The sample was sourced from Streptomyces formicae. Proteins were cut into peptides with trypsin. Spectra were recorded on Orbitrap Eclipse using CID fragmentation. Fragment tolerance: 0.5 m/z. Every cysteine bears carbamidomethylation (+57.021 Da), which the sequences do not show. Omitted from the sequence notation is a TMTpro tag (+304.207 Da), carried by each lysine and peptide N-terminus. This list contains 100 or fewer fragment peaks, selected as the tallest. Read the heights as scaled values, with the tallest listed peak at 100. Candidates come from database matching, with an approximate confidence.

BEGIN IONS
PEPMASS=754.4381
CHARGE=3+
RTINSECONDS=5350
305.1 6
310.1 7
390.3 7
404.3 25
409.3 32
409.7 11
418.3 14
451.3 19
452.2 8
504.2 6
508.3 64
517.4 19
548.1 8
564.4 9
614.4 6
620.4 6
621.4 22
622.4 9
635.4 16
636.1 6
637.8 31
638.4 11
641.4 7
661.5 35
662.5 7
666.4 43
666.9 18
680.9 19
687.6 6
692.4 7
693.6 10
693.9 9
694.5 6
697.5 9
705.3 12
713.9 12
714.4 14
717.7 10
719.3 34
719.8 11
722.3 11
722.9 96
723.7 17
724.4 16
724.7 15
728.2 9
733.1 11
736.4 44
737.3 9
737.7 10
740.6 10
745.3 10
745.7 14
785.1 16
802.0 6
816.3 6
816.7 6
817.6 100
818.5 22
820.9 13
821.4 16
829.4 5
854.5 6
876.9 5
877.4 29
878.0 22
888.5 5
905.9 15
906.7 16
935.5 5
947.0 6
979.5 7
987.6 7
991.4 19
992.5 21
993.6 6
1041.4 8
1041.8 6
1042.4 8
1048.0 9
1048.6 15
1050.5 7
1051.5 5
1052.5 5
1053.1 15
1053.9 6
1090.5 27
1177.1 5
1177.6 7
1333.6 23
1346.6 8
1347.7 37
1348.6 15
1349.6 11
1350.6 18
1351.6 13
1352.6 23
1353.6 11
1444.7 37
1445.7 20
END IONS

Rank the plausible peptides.
VPISCMPNAGLPVLGK - almost certain

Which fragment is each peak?
- b1+, 404.3
- y5++, 409.3
- y1+, 451.3
- y1+ M+1, 452.2
- y2+, 508.3
- b3+, 614.4
- y3+, 621.4
- y3+ M+1, 622.4
- y10++, 635.4
- b9++, 637.8
- b10++, 666.4
- b11-H2O++, 713.9
- b11++, 722.9
- y5+, 817.6
- y5+ M+1, 818.5
- b13++, 820.9
- b14++, 877.4
- b15++, 905.9
- y7+, 987.6
- b6+, 992.5
- b6+ M+1, 993.6
- b11+, 1444.7
- b11+ M+1, 1445.7

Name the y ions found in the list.
y1, y2, y3, y5, y7 and y10.